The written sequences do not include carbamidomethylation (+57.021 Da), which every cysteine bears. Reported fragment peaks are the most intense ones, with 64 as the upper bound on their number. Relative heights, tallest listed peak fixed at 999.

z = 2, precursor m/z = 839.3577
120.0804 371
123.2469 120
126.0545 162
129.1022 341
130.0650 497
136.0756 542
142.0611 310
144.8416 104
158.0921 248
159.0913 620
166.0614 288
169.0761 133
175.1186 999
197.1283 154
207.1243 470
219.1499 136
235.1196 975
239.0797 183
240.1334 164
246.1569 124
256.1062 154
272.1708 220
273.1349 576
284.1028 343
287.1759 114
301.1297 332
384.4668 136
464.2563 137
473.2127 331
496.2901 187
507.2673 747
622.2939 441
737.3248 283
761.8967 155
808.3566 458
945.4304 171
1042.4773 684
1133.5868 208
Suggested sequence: NWGYDPHADDFNAR (0.99)
Molecular formula: C74H96N22O24 | Theoretical neutral mass: 1676.6968 Da | Precursor mass error: +2.4 ppm | Source protein: Flagellar associated protein (CHLRE_05g238280v5, A0A2K3DSZ7) | Species: Chlamydomonas reinhardtii | Precursor neutral mass: 1676.701 Da
Matched peaks: immonium F at 120.0804 | immonium Y at 136.0756 | y1-NH3 at 158.0921 | immonium W at 159.0913 | y1 at 175.1186 | internal-PH-CO at 207.1243 | internal-PH at 235.1196 | y2 at 246.1569 | a2 at 273.1349 | b2-NH3 at 284.1028 | b2 at 301.1297 | y8^2+ at 473.2127 | y4 at 507.2673 | y5 at 622.2939 | y6 at 737.3248 | y7 at 808.3566 | y8 at 945.4304 | y9 at 1042.4773

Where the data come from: Species of origin: Chlamydomonas reinhardtii. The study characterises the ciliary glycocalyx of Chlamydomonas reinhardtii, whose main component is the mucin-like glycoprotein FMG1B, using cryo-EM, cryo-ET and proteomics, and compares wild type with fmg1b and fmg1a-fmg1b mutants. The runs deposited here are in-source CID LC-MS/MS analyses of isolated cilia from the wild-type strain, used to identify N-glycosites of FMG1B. Recorded for this sample: strain: M32; genotype: wild type; material: isolated cilia. Protease used: trypsin. The instrument in this experiment was Q Exactive HF; ions were fragmented by HCD.